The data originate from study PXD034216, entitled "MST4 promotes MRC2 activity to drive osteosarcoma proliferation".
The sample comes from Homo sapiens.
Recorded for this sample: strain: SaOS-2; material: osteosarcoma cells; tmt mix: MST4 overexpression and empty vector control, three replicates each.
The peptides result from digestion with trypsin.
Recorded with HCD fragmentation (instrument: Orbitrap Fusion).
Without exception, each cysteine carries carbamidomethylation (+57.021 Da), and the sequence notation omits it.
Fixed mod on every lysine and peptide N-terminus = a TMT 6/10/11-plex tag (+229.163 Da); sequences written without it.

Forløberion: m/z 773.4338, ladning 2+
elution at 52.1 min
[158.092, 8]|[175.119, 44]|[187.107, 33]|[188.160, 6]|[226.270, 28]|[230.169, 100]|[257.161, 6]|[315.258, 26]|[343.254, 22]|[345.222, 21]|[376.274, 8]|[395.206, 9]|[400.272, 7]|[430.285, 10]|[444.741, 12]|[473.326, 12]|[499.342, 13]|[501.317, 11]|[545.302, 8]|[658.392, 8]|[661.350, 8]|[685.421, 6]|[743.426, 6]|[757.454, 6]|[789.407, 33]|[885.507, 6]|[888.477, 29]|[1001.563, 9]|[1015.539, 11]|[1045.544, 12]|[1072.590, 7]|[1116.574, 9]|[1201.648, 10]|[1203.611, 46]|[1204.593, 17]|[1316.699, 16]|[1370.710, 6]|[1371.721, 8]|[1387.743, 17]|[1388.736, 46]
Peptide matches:
1) ISACQVIAEAVR: 0.99
Formula: C63[13C]4H117N18[15N]O20S
Cleavages seen: 10 of 11
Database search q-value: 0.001
Organism: Homo sapiens
Observed mass: 1544.853 Da
Residues whose order the peaks leave open: A10-V11
Fragment matches: 158.092: y1-17, 175.119: y1, 230.169: cleaved tag, 257.161: y2-17, 315.258: a1, 343.254: b1, 345.222: y3, 430.285: b2, 473.326: a3, 501.317: b3, 545.302: y5, 658.392: y6, 661.350: b4, 757.454: y7, 789.407: b5, 885.507: y8, 888.477: b6, 1001.563: b7, 1045.544: y9, 1072.590: b8, 1116.574: y10, 1201.648: b9, 1203.611: y11